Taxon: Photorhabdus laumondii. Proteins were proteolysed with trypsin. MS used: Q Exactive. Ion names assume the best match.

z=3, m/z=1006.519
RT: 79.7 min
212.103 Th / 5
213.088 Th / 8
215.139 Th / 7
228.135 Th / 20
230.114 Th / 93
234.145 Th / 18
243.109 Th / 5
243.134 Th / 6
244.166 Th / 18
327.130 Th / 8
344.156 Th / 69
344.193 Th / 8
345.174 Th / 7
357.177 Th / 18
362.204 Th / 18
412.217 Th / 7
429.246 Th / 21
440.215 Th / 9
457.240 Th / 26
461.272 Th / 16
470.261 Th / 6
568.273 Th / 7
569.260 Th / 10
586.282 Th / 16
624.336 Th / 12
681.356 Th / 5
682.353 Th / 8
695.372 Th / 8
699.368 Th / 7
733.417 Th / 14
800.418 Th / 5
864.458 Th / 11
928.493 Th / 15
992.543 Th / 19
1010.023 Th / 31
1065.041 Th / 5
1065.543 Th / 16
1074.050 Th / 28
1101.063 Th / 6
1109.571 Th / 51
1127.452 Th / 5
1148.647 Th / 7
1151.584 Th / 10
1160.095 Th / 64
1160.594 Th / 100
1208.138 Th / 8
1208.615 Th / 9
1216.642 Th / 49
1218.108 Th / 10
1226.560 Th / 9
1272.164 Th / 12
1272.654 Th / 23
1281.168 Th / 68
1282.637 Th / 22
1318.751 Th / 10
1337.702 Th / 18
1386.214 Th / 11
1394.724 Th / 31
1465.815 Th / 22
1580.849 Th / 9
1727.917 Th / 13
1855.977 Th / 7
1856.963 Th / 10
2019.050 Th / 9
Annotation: b(2)-H2O+ 212.103; b(2)-NH3+ 213.088; internal-LT 215.139; internal-NI 228.135; b(2)+ 230.114; y(2)+ 234.145; internal-QN 243.109; internal-IE 243.134; b(3)-NH3+ 327.130; b(3)+ 344.156; y(3)-H2O+ 344.193; y(3)-NH3+ 345.174; internal-NIE 357.177; y(3)+ 362.204; a(4)+ 429.246; b(4)-NH3+ 440.215; b(4)+ 457.240; y(4)+ 461.272; internal-NIEL 470.261; b(5)-H2O+ 568.273; b(5)-NH3+ 569.260; b(5)+ 586.282; y(5)+ 624.336; b(6)-H2O+ 681.356; y(6)+ 695.372; b(6)+ 699.368; y(13)++ 733.417; b(7)+ 800.418; y(15)++ 864.458; y(16)++ 928.493; y(9)+ 992.543; y(17)++ 1010.023; y(18)-H2O++ 1065.041; y(18)-NH3++ 1065.543; y(18)++ 1074.050; y(19)-NH3++ 1101.063; y(19)++ 1109.571; y(10)+ 1148.647; y(20)-NH3++ 1151.584; y(20)++ 1160.095; y(20)++ isotope 1160.594; y(21)++ 1216.642; y(22)-H2O++ 1272.164; y(22)-H2O++ isotope 1272.654; y(22)++ 1281.168; y(12)+ 1318.751; y(23)++ 1337.702; y(24)-NH3++ 1386.214; y(24)++ 1394.724; y(13)+ 1465.815; y(14)+ 1580.849; y(15)+ 1727.917; y(16)+ 1855.977; y(16)+ isotope 1856.963; y(17)+ 2019.050
Best hit: TQNIELTAQYQFDFGLRPSLAYVQSK
Match probability: 99%
Mods: none | Elemental formula: C137H209N35O42 | Protein: Porin OmpC (ompC, A0A6L9JEQ6) | Residues: 293-318 | Organism: Photorhabdus laumondii | Measured neutral mass: 3016.535 Da | Order not shown by the fragments: T1-Q2, G15-L16, P18-L20, S25-K26